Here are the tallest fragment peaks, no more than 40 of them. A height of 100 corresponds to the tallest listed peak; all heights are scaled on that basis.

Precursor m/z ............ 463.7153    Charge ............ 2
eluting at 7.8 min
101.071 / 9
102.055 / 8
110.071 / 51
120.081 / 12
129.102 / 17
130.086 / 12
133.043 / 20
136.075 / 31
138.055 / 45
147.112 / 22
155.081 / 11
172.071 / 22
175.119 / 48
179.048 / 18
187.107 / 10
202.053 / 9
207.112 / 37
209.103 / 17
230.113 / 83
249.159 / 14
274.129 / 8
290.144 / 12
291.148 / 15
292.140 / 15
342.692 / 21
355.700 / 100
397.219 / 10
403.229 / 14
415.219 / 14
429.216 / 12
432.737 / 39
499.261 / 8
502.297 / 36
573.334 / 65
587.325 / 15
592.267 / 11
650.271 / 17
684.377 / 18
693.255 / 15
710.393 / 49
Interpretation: IYSSDEGR (tentative)
Fragment annotation:
101.071 / 9 "none"
102.055 / 8 "imm(E)"
110.071 / 51 "none"
120.081 / 12 "none"
129.102 / 17 "none"
130.086 / 12 "none"
133.043 / 20 "none"
136.075 / 31 "imm(Y)"
138.055 / 45 "none"
147.112 / 22 "none"
155.081 / 11 "none"
172.071 / 22 "none"
175.119 / 48 "y1"
179.048 / 18 "none"
187.107 / 10 "none"
202.053 / 9 "none"
207.112 / 37 "none"
209.103 / 17 "none"
230.113 / 83 "none"
249.159 / 14 "a2"
274.129 / 8 "none"
290.144 / 12 "none"
291.148 / 15 "none"
292.140 / 15 "none"
342.692 / 21 "none"
355.700 / 100 "none"
397.219 / 10 "none"
403.229 / 14 "none"
415.219 / 14 "none"
429.216 / 12 "none"
432.737 / 39 "none"
499.261 / 8 "none"
502.297 / 36 "none"
573.334 / 65 "none"
587.325 / 15 "none"
592.267 / 11 "none"
650.271 / 17 "y6"
684.377 / 18 "none"
693.255 / 15 "none"
710.393 / 49 "none"

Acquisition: The sample originates from Arabidopsis thaliana. The sample: material: anthers; time: flower stage 12-15; genotype: wild type; extract: anti-FLAG immunoprecipitation. The peptides come from proteins digested with trypsin. Spectra were recorded on LTQ using HCD fragmentation.